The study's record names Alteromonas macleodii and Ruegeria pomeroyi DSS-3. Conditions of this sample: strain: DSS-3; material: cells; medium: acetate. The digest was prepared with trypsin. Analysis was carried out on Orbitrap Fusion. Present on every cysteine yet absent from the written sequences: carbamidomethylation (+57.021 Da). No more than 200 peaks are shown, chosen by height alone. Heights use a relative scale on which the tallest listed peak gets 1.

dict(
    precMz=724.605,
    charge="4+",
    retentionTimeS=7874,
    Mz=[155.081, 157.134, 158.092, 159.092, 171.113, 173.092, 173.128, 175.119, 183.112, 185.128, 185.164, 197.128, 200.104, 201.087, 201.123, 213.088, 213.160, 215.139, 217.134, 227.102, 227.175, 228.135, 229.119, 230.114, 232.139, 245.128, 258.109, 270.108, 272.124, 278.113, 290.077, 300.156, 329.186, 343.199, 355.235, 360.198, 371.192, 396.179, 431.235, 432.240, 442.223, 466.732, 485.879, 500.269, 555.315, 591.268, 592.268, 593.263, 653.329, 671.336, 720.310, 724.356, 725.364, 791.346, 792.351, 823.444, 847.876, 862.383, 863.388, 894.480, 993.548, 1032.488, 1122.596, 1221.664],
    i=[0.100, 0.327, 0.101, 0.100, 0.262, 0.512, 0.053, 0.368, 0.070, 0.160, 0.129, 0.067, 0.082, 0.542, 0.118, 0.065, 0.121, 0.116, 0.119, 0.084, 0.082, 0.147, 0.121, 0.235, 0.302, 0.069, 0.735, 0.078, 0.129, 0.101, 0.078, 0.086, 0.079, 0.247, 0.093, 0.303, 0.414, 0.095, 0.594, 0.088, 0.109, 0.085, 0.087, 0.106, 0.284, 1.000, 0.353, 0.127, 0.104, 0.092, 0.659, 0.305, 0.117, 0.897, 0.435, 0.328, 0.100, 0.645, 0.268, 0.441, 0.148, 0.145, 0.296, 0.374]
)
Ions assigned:
internal IA-CO: 157.134
y1-NH3: 158.092
internal GL: 171.113
a2: 173.092
y1: 175.119
internal IA: 185.128
internal AQ: 200.104
b2: 201.087
internal ID-CO: 201.123
internal LI: 227.175
internal ID: 229.119
a3: 230.114
y2: 232.139
b3: 258.109
internal DGV: 272.124
internal YN: 278.113
internal EGL: 300.156
a4: 343.199
internal GLIA: 355.235
y3: 360.198
b4: 371.192
y7^2+: 396.179
y4: 431.235
y4 isotope: 432.240
b6: 555.315
y5: 591.268
y5 isotope: 592.268
y6: 720.310
y7: 791.346
y7 isotope: 792.351
y8: 862.383
y8 isotope: 863.388
y10: 1032.488
Best hit: AEGLIAIDGVYNAFKDGEGLAAECAQGR - fairly confident
Formula: C124H195N35O43S; Theoretical neutral mass: 2894.3869 Da; Explained intensity: 72%; Backbone bonds with an ion: 13 of 27; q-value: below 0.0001; Order taken from the database: A1-E2, I5-A6, I7-E18, G19-L20